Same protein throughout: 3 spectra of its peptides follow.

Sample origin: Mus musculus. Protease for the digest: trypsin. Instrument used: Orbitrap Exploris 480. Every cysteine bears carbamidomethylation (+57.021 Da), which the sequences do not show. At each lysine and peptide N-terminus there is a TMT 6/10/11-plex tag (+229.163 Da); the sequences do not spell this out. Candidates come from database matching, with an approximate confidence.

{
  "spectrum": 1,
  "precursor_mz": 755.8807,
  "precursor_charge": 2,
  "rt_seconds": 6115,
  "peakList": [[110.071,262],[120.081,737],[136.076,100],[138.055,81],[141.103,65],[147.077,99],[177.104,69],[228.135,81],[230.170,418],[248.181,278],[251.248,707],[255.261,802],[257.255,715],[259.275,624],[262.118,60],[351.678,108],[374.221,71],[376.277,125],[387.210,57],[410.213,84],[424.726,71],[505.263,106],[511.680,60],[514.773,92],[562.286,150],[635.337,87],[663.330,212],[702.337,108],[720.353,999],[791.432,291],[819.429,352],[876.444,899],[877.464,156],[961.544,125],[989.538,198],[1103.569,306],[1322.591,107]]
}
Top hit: GSMGTGVGLGGFGGAG
Est. probability: 0.99
Other possibilities: none
Peaks accounted for: 147.077 (y2+), 374.221 (b2+), 505.263 (b3+), 562.286 (b4+), 663.330 (b5+), 720.353 (b6+), 819.429 (b7+), 876.444 (b8+), 989.538 (b9+), 1103.569 (b11+), 702.337 (b6-H2O+), 635.337 (a5+), 791.432 (a7+), 228.135 (int(GLG)), 262.118 (int(GGF)), 120.081 (Imm-F), 230.170 (whole tag)

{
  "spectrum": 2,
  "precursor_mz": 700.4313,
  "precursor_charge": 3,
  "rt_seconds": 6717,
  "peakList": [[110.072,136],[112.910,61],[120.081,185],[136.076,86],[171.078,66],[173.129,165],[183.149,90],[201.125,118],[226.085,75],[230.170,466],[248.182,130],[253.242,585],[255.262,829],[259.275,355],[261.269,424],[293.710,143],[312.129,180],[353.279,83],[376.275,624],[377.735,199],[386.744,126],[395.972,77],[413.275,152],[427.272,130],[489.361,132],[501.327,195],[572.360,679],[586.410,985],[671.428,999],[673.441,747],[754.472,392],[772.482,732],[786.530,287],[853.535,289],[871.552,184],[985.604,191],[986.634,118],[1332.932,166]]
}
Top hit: GITAVTVNQSLLSPLK
Est. probability: 0.99
Other possibilities: none
Peaks accounted for: 376.275 (y1+), 489.361 (y2+), 586.410 (y3+), 293.710 (y3++), 673.441 (y4+), 786.530 (y5+), 986.634 (y7+), 501.327 (b3+), 572.360 (b4+), 671.428 (b5+), 772.482 (b6+), 871.552 (b7+), 985.604 (b8+), 754.472 (b6-H2O+), 853.535 (b7-H2O+), 173.129 (int(VT-CO)), 201.125 (int(VT)), 230.170 (whole tag)

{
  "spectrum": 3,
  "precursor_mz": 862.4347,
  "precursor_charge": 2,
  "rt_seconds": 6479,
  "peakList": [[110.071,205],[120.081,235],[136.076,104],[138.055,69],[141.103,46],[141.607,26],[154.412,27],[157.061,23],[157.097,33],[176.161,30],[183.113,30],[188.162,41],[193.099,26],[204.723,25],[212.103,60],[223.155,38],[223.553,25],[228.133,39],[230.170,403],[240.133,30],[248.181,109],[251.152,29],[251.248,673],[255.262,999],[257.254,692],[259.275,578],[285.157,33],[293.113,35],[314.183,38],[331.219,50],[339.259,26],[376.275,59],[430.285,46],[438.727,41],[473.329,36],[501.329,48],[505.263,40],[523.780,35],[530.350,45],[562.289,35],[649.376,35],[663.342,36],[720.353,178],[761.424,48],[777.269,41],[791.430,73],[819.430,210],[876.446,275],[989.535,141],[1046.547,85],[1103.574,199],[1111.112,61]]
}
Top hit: GSMGTGVGLGGFGGAGVGG
Est. probability: 0.99
Other possibilities: none
Peaks accounted for: 505.263 (b3+), 562.289 (b4+), 663.342 (b5+), 720.353 (b6+), 819.430 (b7+), 876.446 (b8+), 989.535 (b9+), 1046.547 (b10+), 1103.574 (b11+), 791.430 (a7+), 228.133 (int(GLG)), 285.157 (int(GLGG)), 120.081 (Imm-F), 230.170 (whole tag)

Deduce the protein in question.
Keratin, type II cytoskeletal 8 (Krt8, P11679).

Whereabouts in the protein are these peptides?
GSMGTGVGLGGFGGAG (50-65), GSMGTGVGLGGFGGAGVGG (50-68), GITAVTVNQSLLSPLK (68-83).

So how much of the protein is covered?
7% coverage, from 34 of 490 residues.